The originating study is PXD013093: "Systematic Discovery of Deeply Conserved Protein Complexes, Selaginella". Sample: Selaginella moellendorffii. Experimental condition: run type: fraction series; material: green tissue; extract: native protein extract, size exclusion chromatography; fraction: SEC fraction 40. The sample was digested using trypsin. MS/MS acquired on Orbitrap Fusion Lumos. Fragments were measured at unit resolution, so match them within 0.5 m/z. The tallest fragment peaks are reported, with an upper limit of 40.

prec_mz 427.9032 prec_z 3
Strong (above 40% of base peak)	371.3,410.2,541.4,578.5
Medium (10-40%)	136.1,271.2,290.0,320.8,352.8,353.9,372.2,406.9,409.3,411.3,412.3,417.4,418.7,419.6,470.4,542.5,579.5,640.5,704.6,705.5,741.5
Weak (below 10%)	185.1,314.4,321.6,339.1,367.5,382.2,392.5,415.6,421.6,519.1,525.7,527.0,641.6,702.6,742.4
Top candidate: RELAAYFANVK (prob. 0.90)
Elemental formula: C59H92N16O16
Calculated mass: 1280.6877 Da
Error: +0.0 ppm
Measured neutral mass: 1280.688 Da
Residues the ladder does not order: R1-A4, F7-N9, V10-K11
Assigned peaks: 578.5 (y5); 290.0 (y5^2); 741.5 (y6 +Y); 406.9 (y7^2 +A); 470.4 (b4); 541.4 (b5 +A); 271.2 (b5^2); 352.8 (b6^2 +Y); 519.1 (b9^2 +FAN); 382.2 (b3-NH3); 417.4 (b7-H2O^2); 371.3 (a3 or y6^2); 136.1 (imm(Y)); 542.5 (b5 isotope); 742.4 (y6 isotope)